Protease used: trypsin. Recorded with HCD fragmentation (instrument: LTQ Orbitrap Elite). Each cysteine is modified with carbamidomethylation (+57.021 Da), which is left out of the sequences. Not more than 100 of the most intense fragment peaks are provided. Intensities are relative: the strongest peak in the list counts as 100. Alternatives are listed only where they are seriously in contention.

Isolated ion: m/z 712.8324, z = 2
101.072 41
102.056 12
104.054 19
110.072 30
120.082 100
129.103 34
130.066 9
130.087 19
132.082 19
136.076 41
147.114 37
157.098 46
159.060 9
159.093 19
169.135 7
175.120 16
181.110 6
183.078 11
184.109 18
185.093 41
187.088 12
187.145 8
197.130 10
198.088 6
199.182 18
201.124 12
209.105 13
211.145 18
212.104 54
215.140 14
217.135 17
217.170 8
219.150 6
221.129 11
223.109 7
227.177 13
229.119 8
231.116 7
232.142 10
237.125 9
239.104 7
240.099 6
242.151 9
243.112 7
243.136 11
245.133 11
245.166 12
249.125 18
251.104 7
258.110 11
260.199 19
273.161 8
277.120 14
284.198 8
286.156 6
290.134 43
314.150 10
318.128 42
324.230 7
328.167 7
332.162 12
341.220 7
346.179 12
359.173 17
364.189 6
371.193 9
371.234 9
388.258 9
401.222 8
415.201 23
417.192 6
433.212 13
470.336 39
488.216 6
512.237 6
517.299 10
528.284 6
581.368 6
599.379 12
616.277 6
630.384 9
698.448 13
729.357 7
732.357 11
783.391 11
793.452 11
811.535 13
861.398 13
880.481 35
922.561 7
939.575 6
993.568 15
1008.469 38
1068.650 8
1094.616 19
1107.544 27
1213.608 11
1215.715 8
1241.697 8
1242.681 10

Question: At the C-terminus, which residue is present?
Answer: R = arginine.

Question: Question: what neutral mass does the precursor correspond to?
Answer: That works out to 1423.650 Da: (m/z − 1.00728) × 2.

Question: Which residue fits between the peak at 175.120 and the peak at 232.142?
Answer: The observed gap, 57.022, agrees with the residue mass of glycine (G), 57.021.

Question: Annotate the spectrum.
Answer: y1 +R (175.120); y2 +G (232.142); y6 (732.357); y7 +E (861.398); y8 +F (1008.469); y9 +V (1107.544); b2 +MW (318.128); a2 (290.134); immonium E (102.056); immonium M (104.054); immonium F (120.082); immonium W (159.093)

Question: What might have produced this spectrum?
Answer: {"MWVFEEEIEGR": "secure"}
Another precursor seems to contribute: SPFTISYLEQLK, 2+, precursor 713.39. Ions: y1 (147.114); b2 (185.093); y2 (260.199); b3 (332.162); y3 (388.258); b4 (433.212); y4 (517.299); y5 (630.384); y6 (793.452); y7 (880.481); y8 (993.568); y9 (1094.616)